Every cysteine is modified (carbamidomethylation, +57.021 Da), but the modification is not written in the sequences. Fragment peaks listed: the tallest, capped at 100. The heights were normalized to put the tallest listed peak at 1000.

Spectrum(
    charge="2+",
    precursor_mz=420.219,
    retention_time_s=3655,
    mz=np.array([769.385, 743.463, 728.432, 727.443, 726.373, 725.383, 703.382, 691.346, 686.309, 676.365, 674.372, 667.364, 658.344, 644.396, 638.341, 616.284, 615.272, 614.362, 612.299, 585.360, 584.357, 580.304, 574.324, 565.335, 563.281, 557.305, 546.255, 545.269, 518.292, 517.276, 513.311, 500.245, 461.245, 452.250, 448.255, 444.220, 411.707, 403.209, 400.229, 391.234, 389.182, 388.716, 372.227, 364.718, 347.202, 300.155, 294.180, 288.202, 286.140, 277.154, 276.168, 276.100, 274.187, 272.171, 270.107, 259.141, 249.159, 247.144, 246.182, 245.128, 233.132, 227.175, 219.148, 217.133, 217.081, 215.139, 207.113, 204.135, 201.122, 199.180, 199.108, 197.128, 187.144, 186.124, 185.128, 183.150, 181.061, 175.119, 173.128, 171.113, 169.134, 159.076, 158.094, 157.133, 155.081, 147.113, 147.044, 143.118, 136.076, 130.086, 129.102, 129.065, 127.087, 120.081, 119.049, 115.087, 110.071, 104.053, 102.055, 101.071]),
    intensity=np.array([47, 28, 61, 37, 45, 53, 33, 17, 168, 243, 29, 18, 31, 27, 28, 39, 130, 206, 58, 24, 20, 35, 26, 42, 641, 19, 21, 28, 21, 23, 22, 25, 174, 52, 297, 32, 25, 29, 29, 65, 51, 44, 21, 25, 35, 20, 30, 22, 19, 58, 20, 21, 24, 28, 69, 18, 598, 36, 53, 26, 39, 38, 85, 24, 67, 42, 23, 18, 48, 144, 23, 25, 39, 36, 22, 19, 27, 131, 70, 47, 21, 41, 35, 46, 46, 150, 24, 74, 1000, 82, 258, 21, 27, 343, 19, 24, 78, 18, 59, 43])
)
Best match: YIDGPFK (prob. 0.99)
PTMs: none
Molecular formula: C41H58N8O11
Monoisotopic mass: 838.4225 Da
Bonds covered: 6 of 6
Observed mass: 838.423 Da
Order taken from the database: none
Peaks accounted for: immonium F 120.081, internal GP-CO 127.087, y1-H2O 129.102, y1-NH3 130.086, immonium Y 136.076, y1 147.113, internal GP 155.081, internal PF-CO 217.133, internal PF 245.128, a2 249.159, b2-H2O 259.141, internal DGP 270.107, b2 277.154, internal IDG 286.140, y2 294.180, y3 391.234, precursor-NH3 2+ 411.707, y4 448.255, y5-H2O 545.269, b5 546.255, y5 563.281, y6 676.365
Probably mixed in: LLTIQPR, 2+, precursor 420.77. Ions: y1 175.119, b2 227.175, y2 272.171, y3 400.229, y4 513.311, y5 614.362, y6 727.443

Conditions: Digestion enzyme: trypsin. Instrument: Orbitrap Exploris 480; fragmentation: HCD.